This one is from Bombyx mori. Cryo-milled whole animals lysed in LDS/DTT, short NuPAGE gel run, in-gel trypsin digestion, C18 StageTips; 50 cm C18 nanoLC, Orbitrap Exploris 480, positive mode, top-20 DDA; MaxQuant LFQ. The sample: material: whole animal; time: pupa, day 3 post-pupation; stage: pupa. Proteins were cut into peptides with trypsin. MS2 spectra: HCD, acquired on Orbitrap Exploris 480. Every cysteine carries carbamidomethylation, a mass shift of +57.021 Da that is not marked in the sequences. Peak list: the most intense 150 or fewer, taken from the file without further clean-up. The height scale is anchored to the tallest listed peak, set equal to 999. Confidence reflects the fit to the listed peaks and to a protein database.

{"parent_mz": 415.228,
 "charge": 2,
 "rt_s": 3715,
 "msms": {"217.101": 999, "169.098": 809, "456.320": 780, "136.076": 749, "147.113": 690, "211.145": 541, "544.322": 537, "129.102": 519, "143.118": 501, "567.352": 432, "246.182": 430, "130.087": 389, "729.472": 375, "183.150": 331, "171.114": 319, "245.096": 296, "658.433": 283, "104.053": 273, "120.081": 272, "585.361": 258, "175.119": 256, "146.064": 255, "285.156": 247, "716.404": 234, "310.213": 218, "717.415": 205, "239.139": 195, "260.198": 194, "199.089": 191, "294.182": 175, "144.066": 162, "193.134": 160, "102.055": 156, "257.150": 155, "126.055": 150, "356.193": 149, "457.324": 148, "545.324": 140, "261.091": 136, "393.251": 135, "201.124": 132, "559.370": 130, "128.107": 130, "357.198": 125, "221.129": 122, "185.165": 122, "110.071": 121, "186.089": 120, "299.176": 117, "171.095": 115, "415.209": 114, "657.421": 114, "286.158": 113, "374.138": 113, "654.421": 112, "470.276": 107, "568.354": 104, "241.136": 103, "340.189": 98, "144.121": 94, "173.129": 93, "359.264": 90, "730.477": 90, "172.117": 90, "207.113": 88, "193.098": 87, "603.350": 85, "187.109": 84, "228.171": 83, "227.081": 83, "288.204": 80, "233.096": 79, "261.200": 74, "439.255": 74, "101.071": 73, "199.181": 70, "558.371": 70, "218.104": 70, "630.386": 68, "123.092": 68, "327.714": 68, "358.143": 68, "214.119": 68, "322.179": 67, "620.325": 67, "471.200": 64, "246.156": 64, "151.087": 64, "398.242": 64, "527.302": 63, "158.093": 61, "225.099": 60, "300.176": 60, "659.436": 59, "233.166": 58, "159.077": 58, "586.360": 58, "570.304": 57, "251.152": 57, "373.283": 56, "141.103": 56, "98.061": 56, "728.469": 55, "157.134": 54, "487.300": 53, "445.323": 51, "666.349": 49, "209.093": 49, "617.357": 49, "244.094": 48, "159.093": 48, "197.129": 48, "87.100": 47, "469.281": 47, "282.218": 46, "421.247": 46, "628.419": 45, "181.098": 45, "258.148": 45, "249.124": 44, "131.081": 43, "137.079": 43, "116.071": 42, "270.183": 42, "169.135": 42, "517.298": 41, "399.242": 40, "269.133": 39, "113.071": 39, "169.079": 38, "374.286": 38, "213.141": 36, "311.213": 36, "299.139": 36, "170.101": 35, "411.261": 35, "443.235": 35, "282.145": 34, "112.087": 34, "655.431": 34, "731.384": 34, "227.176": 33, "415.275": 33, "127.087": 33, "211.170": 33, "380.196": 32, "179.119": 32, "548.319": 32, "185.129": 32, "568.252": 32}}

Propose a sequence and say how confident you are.
[Acetyl]-AMEPLVK (good, 90%)

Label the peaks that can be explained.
[(147.11, "y1"), (246.18, "y2"), (359.26, "y3"), (456.32, "y4"), (585.36, "y5"), (716.40, "y6"), (245.10, "b2"), (374.14, "b3"), (129.10, "y1-H2O"), (130.09, "y1-NH3"), (228.17, "y2-H2O"), (567.35, "y5-H2O"), (217.10, "a2"), (310.21, "int(PLV)"), (322.18, "int(EPL-H2O)"), (340.19, "int(EPL)"), (358.14, "int(MEP)"), (439.26, "int(EPLV)"), (102.06, "imm(E)"), (104.05, "imm(M)"), (218.10, "a2+i"), (457.32, "y4+i"), (568.35, "y5-H2O+i"), (586.36, "y5+i")]